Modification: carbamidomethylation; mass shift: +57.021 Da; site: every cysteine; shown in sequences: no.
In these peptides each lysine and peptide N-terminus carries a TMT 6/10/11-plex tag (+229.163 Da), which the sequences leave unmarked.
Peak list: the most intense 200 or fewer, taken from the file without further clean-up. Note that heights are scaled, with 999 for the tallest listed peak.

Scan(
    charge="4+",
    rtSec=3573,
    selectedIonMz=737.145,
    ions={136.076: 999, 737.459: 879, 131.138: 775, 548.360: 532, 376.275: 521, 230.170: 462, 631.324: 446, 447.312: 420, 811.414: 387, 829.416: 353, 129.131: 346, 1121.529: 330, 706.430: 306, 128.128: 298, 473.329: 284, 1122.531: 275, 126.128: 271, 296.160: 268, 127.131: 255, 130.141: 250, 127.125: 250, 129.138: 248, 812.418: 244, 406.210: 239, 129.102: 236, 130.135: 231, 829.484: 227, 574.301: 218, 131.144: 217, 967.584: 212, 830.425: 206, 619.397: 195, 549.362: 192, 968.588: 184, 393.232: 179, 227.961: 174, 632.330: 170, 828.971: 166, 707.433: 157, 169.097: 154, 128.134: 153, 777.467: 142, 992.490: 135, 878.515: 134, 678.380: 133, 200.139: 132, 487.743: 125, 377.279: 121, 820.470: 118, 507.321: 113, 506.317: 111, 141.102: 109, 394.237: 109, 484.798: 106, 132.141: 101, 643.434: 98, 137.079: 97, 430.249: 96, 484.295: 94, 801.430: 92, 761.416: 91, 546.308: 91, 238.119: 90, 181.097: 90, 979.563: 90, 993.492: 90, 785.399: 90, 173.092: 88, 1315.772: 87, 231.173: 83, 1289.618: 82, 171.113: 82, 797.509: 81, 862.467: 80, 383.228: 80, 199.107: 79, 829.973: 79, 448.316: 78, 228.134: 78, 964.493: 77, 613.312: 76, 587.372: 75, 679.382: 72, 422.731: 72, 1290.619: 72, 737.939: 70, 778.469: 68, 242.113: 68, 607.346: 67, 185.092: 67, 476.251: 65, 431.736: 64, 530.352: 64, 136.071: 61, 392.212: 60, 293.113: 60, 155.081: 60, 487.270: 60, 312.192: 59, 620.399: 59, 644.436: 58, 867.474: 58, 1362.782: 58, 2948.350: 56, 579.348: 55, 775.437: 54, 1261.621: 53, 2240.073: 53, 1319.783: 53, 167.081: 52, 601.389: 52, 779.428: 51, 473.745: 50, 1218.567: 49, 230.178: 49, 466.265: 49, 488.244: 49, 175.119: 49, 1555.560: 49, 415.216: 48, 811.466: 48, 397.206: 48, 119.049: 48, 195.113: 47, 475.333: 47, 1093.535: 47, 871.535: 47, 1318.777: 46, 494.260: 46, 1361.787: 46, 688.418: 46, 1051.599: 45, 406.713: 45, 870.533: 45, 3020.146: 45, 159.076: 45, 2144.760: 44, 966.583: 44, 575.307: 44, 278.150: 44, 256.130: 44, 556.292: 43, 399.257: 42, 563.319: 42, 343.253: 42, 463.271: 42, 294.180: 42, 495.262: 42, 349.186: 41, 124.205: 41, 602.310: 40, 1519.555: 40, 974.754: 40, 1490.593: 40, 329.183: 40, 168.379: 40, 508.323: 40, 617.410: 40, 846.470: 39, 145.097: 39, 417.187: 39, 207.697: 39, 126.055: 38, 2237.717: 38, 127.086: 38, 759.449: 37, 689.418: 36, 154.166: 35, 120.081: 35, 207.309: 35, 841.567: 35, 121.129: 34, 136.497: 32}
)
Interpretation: AEGSGPTYEPAPPTPTLATTASATAK
Posterior probability: 99%
Next best: none in contention
Calculated monoisotopic mass: 2944.5435 Da
Bond coverage: 17 of 25
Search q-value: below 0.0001
Species: Drosophila melanogaster
Measured neutral mass: 2944.551 Da
Identified fragments: 376.275: y(1) | 447.312: y(2) | 548.360: y(3) | 619.397: y(4) | 706.430: y(5) | 777.467: y(6) | 878.515: y(7) | 979.563: y(8) | 1361.787: y(12) | 828.971: y(15)++ | 430.249: b(2) | 487.270: b(3) | 574.301: b(4) | 631.324: b(5) | 829.416: b(7) | 992.490: b(8) | 1121.529: b(9) | 1289.618: b(11) | 530.352: y(3)-H2O | 601.389: y(4)-H2O | 688.418: y(5)-H2O | 759.449: y(6)-H2O | 556.292: b(4)-H2O | 613.312: b(5)-H2O | 811.414: b(7)-H2O | 546.308: a(4) | 801.430: a(7) | 964.493: a(8) | 1093.535: a(9) | 1261.621: a(11) | 127.086: int(GP-CO) | 141.102: int(PA-CO) | 145.097: int(AT-CO) | 155.081: int(GP) | 159.076: int(AS) | 169.097: int(PA) | 171.113: int(PT-CO) | 173.092: int(AT) | 181.097: int(PT-H2O) | 195.113: int(PP) | 199.107: int(PT) | 238.119: int(GPT-H2O) | 242.113: int(SGP) | 256.130: int(GPT) | 278.150: int(PPT-H2O) | 293.113: int(YE) | 294.180: int(PTL-H2O) | 296.160: int(PPT) | 312.192: int(PTL) | 383.228: int(PTLA) | 397.206: int(PTPT) | 494.260: int(PPTPT) | 607.346: int(PPTPTL) | 136.076: imm. Y | 230.170: intact tag | 126.128: reporter ion | 127.125: reporter ion | 127.131: reporter ion | 128.128: reporter ion | 128.134: reporter ion | 129.131: reporter ion | 129.138: reporter ion | 130.135: reporter ion | 130.141: reporter ion | 131.138: reporter ion | 131.144: reporter ion | 132.141: reporter ion isotope | 137.079: imm. Y isotope | 231.173: intact tag isotope | 377.279: y(1) isotope | 448.316: y(2) isotope | 549.362: y(3) isotope | 575.307: b(4) isotope | 620.399: y(4) isotope | 632.330: b(5) isotope | 689.418: y(5)-H2O isotope | 707.433: y(5) isotope | 778.469: y(6) isotope | 812.418: b(7)-H2O isotope | 830.425: b(7) isotope | 993.492: b(8) isotope | 1122.531: b(9) isotope | 1290.619: b(11) isotope | 1362.782: y(12) isotope

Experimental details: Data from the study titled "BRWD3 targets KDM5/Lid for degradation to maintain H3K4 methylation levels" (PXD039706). Species: Drosophila melanogaster. The study asks how the Cul4-DDB1 substrate receptor BRWD3 controls H3K4 methylation in Drosophila. Anti-HA immunoprecipitates from embryos expressing BRWD3-HA and from Oregon-R control embryos (three biological replicates each) were TMT-labelled, pooled and analysed together to find BRWD3 interactors. Sample details: material: embryos; time: 18-24 h after egg laying; extract: anti-HA immunoprecipitation; mixed conditions: BRWD3-HA IP and Oregon-R control IP, 3 replicates each. Cleaved with trypsin. Setup: Orbitrap Fusion, HCD.